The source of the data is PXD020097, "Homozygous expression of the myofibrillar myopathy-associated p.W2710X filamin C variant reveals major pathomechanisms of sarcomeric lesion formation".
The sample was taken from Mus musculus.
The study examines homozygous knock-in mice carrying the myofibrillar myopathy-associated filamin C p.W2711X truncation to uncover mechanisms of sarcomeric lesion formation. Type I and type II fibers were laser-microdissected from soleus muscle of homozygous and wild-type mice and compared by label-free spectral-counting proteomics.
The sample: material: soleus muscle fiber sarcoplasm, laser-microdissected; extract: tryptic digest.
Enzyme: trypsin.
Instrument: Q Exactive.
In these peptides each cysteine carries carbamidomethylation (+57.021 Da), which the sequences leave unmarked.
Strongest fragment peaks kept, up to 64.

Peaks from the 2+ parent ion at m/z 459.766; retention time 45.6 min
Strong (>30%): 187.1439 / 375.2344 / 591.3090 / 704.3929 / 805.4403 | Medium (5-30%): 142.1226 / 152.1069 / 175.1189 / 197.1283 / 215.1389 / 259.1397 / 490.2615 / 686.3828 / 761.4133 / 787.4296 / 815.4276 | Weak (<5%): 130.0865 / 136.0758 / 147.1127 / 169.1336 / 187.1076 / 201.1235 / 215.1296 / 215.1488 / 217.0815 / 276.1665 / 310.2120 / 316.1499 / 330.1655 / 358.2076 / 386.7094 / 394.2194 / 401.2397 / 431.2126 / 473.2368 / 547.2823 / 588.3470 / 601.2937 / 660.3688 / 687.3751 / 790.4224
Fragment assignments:
175.1189: y1
187.1439: a2
197.1283: b2-18
201.1235: int. VT
215.1389: b2
217.0815: int. TD
259.1397: y2-17
276.1665: y2
310.2120: b3-18
316.1499: int. TDV
330.1655: int. LTD
358.2076: y3-17
375.2344: y3
394.2194: y7-18^2
431.2126: int. TLTD
473.2368: y4-17
490.2615: y4
591.3090: y5
686.3828: y6-18
704.3929: y6
787.4296: y7-18
805.4403: y7
Sequence: ITLTDVTR (99%)
Chemical formula: C39H71N11O14 | Explained intensity: 87% | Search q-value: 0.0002 | Protein match: Titin (Ttn, A2ASS6) | Protein's organism: Mus musculus | Precursor neutral mass: 917.517 Da